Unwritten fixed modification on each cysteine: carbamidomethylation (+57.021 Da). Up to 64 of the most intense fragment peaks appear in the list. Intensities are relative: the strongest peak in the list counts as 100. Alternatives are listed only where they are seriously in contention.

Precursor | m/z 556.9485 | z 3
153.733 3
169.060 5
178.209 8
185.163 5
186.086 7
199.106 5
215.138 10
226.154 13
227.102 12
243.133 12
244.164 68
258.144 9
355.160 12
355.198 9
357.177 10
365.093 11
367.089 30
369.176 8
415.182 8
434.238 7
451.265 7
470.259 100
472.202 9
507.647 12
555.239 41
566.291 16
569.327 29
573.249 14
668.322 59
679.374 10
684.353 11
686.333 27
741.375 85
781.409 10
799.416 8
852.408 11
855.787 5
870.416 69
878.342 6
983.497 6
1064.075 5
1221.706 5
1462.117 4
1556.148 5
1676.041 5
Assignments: {"y2": 244.164, "y4": 470.259, "y5": 569.327, "y6": 684.353, "y7": 741.375, "y8": 870.416, "y9": 983.497, "b4": 415.182, "b5": 472.202, "b6": 573.249, "b7": 686.333, "b8": 799.416, "y2-H2O": 226.154, "y3-H2O": 355.198, "y8-H2O": 852.408, "b6-H2O": 555.239, "b7-H2O": 668.322, "b8-H2O": 781.409, "a3": 258.144, "PE-CO internal": 199.106, "TL internal": 215.138, "PE internal": 227.102, "LE internal": 243.133, "GLEG internal": 357.177, "GDVP internal": 369.176}
Leading candidate: N(+0.98)GLEGTLIEGDVPEPK (firm)
Mass error: -1.0 ppm
Share of listed intensity explained: 79%
Cleavages seen: 10 of 15
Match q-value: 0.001
Residues the ladder does not order: N1-E4, P13-E14, P15-K16

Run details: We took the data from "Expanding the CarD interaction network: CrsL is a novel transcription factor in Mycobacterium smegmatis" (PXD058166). Origin (species): Mycolicibacterium smegmatis. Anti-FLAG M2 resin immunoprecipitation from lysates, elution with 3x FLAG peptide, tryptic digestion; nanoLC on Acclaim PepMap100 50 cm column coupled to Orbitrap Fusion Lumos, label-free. The sample: material: cells; genotype: CarD-FLAG; treatment: anhydrotetracycline induction; dose: 1 ng/mL anhydrotetracycline; time: exponential phase (6 h); medium: Middlebrook 7H9 with 0.2% glycerol and 0.05% Tween 80; extract: anti-FLAG immunoprecipitation eluate. The peptides result from digestion with trypsin. MS instrument: Orbitrap Fusion Lumos | fragmentation: HCD.